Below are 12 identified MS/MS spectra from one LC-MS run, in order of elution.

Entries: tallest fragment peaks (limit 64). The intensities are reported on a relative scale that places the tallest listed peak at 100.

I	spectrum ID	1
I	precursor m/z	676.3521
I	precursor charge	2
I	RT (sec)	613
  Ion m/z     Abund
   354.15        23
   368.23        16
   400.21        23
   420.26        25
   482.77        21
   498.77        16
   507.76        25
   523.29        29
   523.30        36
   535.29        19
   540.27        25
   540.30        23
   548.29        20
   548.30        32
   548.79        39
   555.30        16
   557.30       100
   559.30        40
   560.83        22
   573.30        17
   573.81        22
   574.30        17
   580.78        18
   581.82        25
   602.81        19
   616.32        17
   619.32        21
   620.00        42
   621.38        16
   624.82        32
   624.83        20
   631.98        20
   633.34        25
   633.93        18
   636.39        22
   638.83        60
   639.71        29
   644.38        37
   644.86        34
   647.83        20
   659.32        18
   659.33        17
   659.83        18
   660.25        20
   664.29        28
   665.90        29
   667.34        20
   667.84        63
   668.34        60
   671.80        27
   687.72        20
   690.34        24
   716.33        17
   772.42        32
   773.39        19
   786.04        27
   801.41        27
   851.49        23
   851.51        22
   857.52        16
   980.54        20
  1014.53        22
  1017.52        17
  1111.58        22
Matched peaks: 498.77 b9-H2O++; 507.76 b9++; 523.29 y5; 548.29 b10-H2O++; 548.79 b10-NH3++; 555.30 y10++; 557.30 b10++; 619.32 y11++; 638.83 b11++; 667.34 p-H2O++; 667.84 p-NH3++; 716.33 b6; 851.49 y8; 980.54 y9; 1014.53 b9
Call: NQEEKSLGKVYG [99%]
Mods: none; Elemental formula: C58H94N16O21; Theoretical neutral mass: 1350.6779 Da; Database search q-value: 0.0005; Protein: Phosphatidylinositol-glycan-specific phospholipase D (Gpld1, O70362); Protein positions: 611-622; Observed mass: 1350.690 Da

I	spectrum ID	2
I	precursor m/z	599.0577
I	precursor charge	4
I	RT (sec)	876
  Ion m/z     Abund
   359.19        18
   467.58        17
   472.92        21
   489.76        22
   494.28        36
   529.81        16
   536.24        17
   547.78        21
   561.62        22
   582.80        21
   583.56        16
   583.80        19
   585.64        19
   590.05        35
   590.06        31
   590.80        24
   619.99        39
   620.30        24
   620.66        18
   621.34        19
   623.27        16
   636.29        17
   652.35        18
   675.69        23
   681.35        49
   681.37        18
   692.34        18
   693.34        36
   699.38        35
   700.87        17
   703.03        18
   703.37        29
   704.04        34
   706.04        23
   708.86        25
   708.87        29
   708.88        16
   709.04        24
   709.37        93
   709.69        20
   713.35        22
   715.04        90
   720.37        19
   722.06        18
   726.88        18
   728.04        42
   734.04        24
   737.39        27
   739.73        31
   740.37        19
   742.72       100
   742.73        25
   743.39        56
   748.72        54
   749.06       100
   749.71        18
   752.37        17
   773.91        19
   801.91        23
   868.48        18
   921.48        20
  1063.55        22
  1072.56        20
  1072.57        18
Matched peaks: 472.92 b13+++; 494.28 b9++; 536.24 y5; 619.99 b17+++; 652.35 b18+++; 681.35 b19+++; 692.34 y6; 708.87 b13++; 715.04 b20+++; 748.72 b21+++; 749.06 b21+++ M+1; 801.91 b15++; 868.48 b8-H2O; 1063.55 b20-NH3++
Call: DKGDKKTITVSQDEGVRPSTTM [90%]
Mods: none; Elemental formula: C98H169N29O38S; Theoretical neutral mass: 2392.1904 Da; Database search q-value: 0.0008; Observed mass: 2392.202 Da

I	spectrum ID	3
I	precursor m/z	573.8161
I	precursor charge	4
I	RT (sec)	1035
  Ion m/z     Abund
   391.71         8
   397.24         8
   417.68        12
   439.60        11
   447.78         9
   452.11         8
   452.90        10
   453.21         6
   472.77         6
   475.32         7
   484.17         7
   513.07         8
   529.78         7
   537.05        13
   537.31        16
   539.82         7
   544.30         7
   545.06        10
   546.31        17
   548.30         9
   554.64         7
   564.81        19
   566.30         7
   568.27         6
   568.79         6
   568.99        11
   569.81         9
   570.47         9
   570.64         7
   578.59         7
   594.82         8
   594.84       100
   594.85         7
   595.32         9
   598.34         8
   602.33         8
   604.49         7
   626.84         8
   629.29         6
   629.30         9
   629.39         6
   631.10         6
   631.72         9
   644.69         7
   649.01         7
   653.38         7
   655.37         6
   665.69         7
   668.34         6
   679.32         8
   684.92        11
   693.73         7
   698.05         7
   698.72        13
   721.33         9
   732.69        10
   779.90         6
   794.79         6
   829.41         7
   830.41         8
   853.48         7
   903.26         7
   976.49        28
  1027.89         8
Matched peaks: 439.60 y11+++; 472.77 y8++; 537.31 y9-H2O++; 546.31 y9++; 594.84 y10++; 598.34 b6; 655.37 y5-NH3; 665.69 y18+++; 668.34 b7-NH3; 698.05 y19+++; 829.41 b9; 976.49 b10
Call: SLPRGSSSGFKPFKSGPPRRF [90%]
Mods: none; Elemental formula: C104H162N32O27; Theoretical neutral mass: 2291.2287 Da; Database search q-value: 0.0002; Protein: SAFB-like transcription modulator (Sltm, Q8CH25); Protein positions: 1011-1031; Observed mass: 2291.235 Da

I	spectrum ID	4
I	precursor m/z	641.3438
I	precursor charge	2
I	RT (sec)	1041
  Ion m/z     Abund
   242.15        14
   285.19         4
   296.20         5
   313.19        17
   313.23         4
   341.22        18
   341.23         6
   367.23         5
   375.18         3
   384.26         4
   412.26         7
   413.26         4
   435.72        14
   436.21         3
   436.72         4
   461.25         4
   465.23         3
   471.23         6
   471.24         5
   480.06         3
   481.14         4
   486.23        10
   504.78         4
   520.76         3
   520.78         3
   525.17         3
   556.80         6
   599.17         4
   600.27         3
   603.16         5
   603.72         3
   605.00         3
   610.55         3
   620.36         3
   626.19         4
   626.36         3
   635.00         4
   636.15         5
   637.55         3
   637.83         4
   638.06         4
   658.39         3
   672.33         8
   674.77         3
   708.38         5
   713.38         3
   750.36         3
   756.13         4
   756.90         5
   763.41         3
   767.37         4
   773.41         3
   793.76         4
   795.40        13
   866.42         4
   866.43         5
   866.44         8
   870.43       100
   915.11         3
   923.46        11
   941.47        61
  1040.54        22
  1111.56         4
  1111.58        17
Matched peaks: 242.15 b3; 341.22 b4; 412.26 b5; 435.72 y9++; 471.23 y10++; 486.23 y5; 520.76 y11++; 672.33 y7; 870.43 y9; 923.46 y10-H2O; 941.47 y10; 1040.54 y11; 1111.58 y12
Call: AVAVAPTSVHSSVG [90%]
Mods: none; Elemental formula: C55H92N16O19; Theoretical neutral mass: 1280.6725 Da; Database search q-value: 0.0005; Protein: Ribosome-binding protein 1 (Rrbp1, Q99PL5); Protein positions: 104-117; Observed mass: 1280.673 Da

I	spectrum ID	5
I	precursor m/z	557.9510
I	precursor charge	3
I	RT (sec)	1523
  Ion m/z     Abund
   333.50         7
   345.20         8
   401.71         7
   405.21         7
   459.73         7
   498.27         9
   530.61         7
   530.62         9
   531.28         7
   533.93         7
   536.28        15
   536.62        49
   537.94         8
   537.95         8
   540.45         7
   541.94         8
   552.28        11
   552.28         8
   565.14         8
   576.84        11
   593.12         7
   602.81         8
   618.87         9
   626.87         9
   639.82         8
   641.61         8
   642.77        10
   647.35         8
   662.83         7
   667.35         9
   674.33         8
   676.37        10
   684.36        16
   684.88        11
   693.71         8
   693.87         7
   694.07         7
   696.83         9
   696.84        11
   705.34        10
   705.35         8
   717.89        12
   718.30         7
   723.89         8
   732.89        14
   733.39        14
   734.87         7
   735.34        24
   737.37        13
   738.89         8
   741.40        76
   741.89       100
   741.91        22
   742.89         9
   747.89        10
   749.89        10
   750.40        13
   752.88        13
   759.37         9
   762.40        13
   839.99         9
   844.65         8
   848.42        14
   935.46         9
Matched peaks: 459.73 b9-NH3++; 552.28 p-NH3+++; 602.81 b12-NH3++; 696.83 b14-NH3++; 705.35 b14++; 718.30 b7-NH3; 735.34 b7; 737.37 y7; 752.88 b15-H2O++; 848.42 b8; 935.46 b9
Call: QVHPDTGISSKAMGIM [90%]
Mods: none; Elemental formula: C70H118N20O23S2; Theoretical neutral mass: 1670.8120 Da; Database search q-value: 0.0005; Observed mass: 1670.831 Da

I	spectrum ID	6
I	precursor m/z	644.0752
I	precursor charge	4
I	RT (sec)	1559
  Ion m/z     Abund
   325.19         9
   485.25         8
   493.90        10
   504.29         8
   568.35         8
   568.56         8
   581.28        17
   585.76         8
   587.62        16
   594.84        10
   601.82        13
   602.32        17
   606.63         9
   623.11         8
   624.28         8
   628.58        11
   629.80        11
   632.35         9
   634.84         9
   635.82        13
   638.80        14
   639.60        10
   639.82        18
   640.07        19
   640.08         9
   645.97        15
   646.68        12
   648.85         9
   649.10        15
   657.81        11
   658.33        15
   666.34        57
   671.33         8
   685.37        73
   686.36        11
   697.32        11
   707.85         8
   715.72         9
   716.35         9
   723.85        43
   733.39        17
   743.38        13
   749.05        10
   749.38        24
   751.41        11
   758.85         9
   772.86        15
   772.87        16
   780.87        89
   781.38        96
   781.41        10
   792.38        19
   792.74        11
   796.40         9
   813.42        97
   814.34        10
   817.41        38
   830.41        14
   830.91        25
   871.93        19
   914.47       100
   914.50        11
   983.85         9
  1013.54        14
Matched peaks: 504.29 internal VRTF; 587.62 b16+++; 601.82 b11++; 602.32 b11++ M+1; 639.82 p-NH3++++; 640.07 p-NH3++++ M+1; 666.34 b12++; 685.37 y5; 723.85 b13++; 749.05 b20+++; 749.38 b20+++ M+1; 780.87 b14++; 781.38 b14++ M+1; 796.40 y6-NH3; 813.42 y6; 830.41 b15++; 830.91 b15++ M+1; 871.93 b16-H2O++; 914.47 y7; 1013.54 y8
Call: AVDVKRFNSANEDNVTQVRTFY [90%]
Mods: none; Elemental formula: C112H173N33O37; Theoretical neutral mass: 2572.2670 Da; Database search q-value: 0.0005; Protein: Catalase (Cat, P24270); Protein positions: 426-447; Observed mass: 2572.272 Da

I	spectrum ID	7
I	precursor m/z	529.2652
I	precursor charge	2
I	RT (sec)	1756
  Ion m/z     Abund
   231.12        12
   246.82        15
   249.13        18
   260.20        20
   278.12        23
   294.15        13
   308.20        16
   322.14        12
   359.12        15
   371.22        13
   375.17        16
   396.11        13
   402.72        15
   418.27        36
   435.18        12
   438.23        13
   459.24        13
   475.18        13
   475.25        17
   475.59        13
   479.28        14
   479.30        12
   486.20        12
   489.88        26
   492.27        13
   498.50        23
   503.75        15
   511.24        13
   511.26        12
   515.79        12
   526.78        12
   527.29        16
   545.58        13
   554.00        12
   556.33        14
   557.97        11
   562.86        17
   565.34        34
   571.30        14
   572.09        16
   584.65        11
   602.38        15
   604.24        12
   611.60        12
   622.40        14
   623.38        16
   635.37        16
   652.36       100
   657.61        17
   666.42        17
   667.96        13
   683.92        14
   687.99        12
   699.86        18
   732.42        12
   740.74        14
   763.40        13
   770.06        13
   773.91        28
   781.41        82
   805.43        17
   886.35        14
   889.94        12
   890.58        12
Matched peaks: 260.20 y2; 322.14 internal SFS; 418.27 y4; 475.18 b4-H2O; 565.34 y5; 652.36 y6; 763.40 y7-H2O; 781.41 y7
Call: EFESFSAKL [99%]
Mods: none; Elemental formula: C49H72N10O16; Theoretical neutral mass: 1056.5128 Da; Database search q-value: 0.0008; Protein: Peroxisomal 2,4-dienoyl-CoA reductase [(3E)-enoyl-CoA-producing] (Decr2, Q9WV68); Protein positions: 284-292; Observed mass: 1056.516 Da

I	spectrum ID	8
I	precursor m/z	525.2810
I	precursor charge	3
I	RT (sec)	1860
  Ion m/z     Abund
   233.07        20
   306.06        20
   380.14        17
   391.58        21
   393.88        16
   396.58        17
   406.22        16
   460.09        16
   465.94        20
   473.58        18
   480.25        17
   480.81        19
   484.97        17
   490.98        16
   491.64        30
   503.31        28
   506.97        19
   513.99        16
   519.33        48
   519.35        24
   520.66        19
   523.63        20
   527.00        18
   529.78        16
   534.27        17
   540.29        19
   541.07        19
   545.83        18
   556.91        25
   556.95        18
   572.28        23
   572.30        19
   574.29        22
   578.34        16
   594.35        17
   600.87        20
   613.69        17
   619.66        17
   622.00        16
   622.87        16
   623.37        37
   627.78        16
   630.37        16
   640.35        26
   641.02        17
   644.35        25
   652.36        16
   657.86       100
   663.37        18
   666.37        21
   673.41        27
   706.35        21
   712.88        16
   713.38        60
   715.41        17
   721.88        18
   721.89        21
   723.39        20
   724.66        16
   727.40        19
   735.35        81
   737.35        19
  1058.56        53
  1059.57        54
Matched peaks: 529.78 y8++; 572.28 y4; 657.86 y11++; 713.38 y12-NH3++; 721.89 y12++; 735.35 y5; 1058.56 y8; 1059.57 y8 M+1
Call: MQAGKPILYSYFR [90%]
Mods: none; Elemental formula: C74H112N18O18S; Theoretical neutral mass: 1572.8123 Da; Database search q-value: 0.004; Protein: Maleylacetoacetate isomerase (Gstz1, Q9WVL0); Protein positions: 1-13; Observed mass: 1572.821 Da

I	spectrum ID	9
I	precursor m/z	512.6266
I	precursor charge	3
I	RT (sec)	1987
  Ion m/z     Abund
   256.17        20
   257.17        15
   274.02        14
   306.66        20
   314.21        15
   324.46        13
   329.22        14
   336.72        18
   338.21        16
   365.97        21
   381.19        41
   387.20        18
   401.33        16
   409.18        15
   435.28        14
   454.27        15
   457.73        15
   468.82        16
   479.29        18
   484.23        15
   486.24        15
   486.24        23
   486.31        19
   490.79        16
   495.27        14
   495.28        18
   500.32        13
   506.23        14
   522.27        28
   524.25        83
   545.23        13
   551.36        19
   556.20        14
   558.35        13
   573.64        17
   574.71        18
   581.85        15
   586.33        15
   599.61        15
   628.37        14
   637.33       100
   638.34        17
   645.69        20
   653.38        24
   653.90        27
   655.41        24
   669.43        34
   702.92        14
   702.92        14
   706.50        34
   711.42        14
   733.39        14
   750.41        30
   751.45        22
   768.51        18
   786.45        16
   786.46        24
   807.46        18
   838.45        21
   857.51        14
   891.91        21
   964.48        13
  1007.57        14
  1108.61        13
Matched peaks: 314.21 internal ISL; 409.18 internal SSPH; 495.28 y10-H2O++; 506.23 y5-H2O; 524.25 y5; 586.33 b6; 637.33 y6; 653.38 y13++; 702.92 y14++; 750.41 y7; 786.45 b8; 1007.57 y10
Call: MVAKVGISLLSSPHP [99%]
Mods: none; Elemental formula: C69H118N18O19S; Theoretical neutral mass: 1534.8541 Da; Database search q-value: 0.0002; Protein: Transmembrane protein 14C (Tmem14c, Q9CQN6); Protein positions: 100-114; Observed mass: 1534.858 Da

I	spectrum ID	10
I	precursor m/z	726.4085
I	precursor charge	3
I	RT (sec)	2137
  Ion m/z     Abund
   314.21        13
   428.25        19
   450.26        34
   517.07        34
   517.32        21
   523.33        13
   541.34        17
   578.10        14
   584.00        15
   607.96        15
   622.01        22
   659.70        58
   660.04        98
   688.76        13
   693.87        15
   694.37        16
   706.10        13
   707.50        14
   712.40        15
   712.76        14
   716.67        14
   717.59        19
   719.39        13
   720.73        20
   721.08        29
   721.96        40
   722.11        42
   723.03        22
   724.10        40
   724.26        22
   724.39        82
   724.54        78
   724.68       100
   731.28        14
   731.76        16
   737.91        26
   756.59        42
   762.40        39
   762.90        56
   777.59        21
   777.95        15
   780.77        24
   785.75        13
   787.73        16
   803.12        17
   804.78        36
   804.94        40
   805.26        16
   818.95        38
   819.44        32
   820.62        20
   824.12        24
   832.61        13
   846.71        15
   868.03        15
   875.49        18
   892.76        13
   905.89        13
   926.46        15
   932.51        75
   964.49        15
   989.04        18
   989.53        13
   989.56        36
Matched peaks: 314.21 b3; 428.25 b4; 450.26 y8++; 523.33 b5-H2O; 541.34 b5; 622.01 y17+++; 659.70 y18+++; 660.04 y18+++ M+1; 693.87 y13++; 694.37 y13++ M+1; 720.73 p-NH3+++; 762.40 y14++; 762.90 y14++ M+1; 818.95 y15++; 875.49 y16++; 932.51 y17++; 989.04 y18++
Call: SIINIIHSSLAEPRVSVREG [90%]
Mods: none; Elemental formula: C94H161N29O30; Theoretical neutral mass: 2176.1964 Da; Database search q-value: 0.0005; Protein: Fatty acid synthase (Fasn, P19096); Protein positions: 2485-2504; Observed mass: 2176.204 Da

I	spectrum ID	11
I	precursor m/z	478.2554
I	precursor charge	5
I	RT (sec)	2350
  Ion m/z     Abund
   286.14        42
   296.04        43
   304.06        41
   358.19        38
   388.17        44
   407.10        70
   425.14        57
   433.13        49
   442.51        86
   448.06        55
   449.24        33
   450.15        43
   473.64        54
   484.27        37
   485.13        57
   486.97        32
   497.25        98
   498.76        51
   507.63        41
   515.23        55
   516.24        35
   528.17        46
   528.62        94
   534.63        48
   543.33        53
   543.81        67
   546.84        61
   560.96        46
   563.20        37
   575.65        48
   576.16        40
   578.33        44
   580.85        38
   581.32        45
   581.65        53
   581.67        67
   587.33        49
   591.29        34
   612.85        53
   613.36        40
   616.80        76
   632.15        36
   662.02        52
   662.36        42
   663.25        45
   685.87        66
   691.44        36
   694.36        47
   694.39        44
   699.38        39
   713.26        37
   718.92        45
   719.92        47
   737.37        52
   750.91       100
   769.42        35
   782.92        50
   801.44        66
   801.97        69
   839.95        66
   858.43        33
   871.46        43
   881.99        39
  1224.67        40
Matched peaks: 484.27 y7++; 515.23 b5; 534.63 y12+++; 580.85 y9-CH4SO++; 587.33 y14+++; 612.85 y9++; 685.87 y10-NH3++; 691.44 y5; 694.36 y10++; 718.92 y11-CH4SO++; 750.91 y11++; 801.44 y12++; 871.46 y14-H2O++; 1224.67 y9
Call: MSPAQLGTTIYKEFEKRKM[Oxidation]L [90%]
Mods: oxidation on M19; Elemental formula: C106H175N27O31S2; Theoretical neutral mass: 2386.2389 Da; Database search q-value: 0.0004; Protein: Succinate--CoA ligase [ADP/GDP-forming] subunit alpha, mitochondrial (Suclg1, Q9WUM5); Protein positions: 327-346; Observed mass: 2386.241 Da

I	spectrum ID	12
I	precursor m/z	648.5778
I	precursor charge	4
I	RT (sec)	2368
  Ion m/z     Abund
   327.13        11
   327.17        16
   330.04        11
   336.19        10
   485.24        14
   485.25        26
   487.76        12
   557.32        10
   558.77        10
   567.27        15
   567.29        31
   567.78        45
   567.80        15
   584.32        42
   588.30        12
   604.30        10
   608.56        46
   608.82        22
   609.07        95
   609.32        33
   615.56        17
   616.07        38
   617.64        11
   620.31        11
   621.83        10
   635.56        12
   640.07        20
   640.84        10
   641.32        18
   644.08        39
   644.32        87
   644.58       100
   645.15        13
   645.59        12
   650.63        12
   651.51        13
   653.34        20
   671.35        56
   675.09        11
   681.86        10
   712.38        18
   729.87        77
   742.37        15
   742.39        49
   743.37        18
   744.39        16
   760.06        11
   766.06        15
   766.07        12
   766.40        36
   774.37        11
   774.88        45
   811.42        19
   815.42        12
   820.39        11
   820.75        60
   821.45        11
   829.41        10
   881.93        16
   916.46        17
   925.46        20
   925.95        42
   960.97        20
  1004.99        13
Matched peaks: 327.17 b3; 485.24 b5; 558.77 y8-NH3++; 567.27 y8++; 567.29 b6-NH3; 584.32 b6; 588.30 y13+++; 620.31 y21++++; 644.08 p-H2O++++; 644.32 p-NH3++++; 644.58 p-NH3++++ M+1; 653.34 b7-H2O; 671.35 b7; 729.87 b14++; 742.39 b8; 766.06 b20+++; 766.40 b20+++ M+1; 774.37 y11++; 811.42 b9-H2O; 829.41 b9; 881.93 y13++; 916.46 b10; 925.46 y14++; 925.95 y14++ M+1; 960.97 y15++
Call: [Acetyl]-AGRSAVSASSKWLDGFRKWYYN [90%]
Mods: acetylation on the N-terminus; Elemental formula: C119H171N33O33; Theoretical neutral mass: 2590.2717 Da; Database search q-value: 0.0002; Protein: Cytochrome b-c1 complex subunit 7 (Uqcrb, Q9D855); Protein positions: 2-23; Observed mass: 2590.282 Da

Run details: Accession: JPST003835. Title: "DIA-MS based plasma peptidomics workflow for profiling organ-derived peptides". organism=Mus musculus. Endogenous peptide extraction from mouse plasma (6 µL equivalent) and organs (400 µg equivalent); timsTOF HT LC-MS with DDA and DIA acquisition; some liver DDA runs compare precursor charge ranges 1-5 and 2-5. Sample details: material: liver; extract: endogenous peptide extract. Protease digestion: not performed. Instrument: timsTOF HT.